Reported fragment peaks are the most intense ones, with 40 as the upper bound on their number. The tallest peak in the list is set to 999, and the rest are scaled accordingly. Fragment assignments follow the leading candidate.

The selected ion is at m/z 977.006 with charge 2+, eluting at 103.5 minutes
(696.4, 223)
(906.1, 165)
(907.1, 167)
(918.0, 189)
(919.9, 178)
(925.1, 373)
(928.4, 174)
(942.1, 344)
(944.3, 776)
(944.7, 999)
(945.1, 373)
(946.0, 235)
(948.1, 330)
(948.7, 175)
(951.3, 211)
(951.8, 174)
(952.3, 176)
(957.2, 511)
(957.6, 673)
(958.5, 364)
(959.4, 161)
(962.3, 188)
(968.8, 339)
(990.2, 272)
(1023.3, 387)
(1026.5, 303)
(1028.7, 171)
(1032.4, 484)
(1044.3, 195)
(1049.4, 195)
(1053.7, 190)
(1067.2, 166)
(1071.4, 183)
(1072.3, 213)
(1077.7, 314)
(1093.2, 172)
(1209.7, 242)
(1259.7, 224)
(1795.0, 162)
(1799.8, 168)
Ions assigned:
  696.4 y4+ or b3+
  968.8 p-NH3++
  1026.5 y7+
  1053.7 b7-H2O+
  1071.4 b7+
Hits:
  [+304.2071]-FMLC[+57.0215]AGSWMGGK[+304.2071]	very likely
Calculated mass: 1951.9968 Da; Share of listed intensity explained: 11%; Backbone bonds with an ion: 2 of 11; Order not fixed by the main ion series: F1-A5, G6-S7, W8-K12

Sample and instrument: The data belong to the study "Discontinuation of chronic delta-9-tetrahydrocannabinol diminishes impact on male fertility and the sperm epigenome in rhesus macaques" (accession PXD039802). Organism: Macaca mulatta. Recorded for this sample: run type: fraction series; material: seminal fluid; mixed conditions: pre-THC, moderate THC, heavy THC and post-discontinuation samples plus pooled reference. Protease: trypsin. MS instrument: Orbitrap Fusion. MS2 resolution: low (0.5 m/z tolerance).